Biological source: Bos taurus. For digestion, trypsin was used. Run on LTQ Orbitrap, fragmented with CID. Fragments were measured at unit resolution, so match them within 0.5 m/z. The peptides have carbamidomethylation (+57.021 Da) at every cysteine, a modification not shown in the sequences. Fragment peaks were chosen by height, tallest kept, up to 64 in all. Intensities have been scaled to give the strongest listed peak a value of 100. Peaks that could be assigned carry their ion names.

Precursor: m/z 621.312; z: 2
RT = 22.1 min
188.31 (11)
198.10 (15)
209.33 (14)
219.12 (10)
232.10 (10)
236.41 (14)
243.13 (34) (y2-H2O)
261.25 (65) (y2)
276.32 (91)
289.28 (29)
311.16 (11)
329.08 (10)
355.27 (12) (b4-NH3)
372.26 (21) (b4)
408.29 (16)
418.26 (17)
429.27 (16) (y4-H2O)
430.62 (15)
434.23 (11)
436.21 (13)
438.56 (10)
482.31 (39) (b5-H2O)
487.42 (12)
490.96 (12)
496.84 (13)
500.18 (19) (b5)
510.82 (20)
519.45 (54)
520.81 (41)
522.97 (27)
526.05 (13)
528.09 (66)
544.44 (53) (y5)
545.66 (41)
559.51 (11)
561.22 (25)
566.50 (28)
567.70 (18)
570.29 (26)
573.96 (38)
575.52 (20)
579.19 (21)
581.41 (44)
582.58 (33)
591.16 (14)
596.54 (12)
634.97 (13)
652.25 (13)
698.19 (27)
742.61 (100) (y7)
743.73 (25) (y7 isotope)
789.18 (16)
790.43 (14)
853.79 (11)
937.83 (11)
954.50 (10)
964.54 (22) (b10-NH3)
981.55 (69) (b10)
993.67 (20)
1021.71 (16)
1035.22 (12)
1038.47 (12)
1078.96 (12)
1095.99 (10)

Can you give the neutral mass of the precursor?
The neutral mass is 1240.609 Da, from (m/z − 1.00728) × 2.

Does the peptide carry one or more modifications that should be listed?
No, none.

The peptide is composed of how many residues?
Peptide length = 12 residues.

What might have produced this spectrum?
- GEANKPTPADNK - 99%

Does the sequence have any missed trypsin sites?
None were missed.